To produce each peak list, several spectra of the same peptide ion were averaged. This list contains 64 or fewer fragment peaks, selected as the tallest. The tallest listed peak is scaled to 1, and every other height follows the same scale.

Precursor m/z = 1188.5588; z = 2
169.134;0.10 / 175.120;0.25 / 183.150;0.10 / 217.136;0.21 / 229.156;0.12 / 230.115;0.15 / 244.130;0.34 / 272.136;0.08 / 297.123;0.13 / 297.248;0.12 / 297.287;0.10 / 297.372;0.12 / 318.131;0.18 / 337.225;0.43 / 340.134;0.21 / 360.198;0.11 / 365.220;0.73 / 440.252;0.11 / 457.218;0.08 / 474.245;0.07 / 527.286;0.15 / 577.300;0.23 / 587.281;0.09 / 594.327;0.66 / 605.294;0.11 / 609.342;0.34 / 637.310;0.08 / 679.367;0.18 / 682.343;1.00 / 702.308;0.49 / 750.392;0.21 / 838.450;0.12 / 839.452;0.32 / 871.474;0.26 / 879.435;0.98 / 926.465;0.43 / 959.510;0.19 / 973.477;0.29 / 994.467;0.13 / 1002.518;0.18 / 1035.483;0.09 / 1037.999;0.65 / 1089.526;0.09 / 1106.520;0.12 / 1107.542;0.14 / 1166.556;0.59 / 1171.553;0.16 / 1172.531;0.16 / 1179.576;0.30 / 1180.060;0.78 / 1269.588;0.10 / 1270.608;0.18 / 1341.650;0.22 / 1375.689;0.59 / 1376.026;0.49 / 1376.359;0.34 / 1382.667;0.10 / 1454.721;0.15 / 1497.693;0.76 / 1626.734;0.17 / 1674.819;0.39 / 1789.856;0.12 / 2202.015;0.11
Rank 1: TAEERDGYIAYIDELYNANR - high
Formula: C103H154N28O37
Share of listed intensity explained: 41%
Source protein: S-adenosylmethionine decarboxylase proenzyme (speD, P0A7F6)
Species: Escherichia coli
Residues whose order the peaks leave open: T1-E3, G7-Y8, A18-N19
Labelled peaks: 175.120 is y1, 360.198 is y3, 474.245 is y4, 637.310 is y5, 750.392 is y6, 879.435 is y7, 994.467 is y8, 1107.542 is y9, 1270.608 is y10, 1341.650 is y11, 1454.721 is y12, 1674.819 is y14, 1789.856 is y15, 973.477 is y16^2, 1037.999 is y17^2, 587.281 is b5, 702.308 is b6, 1035.483 is b9, 1106.520 is b10, 1269.588 is b11, 1382.667 is b12, 1497.693 is b13, 1626.734 is b14, 2202.015 is b19, 272.136 is y2-NH3, 457.218 is y4-NH3, 1180.060 is parent-NH3^2

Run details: Sampled organism(s): Escherichia coli. The method of fragmentation was HCD.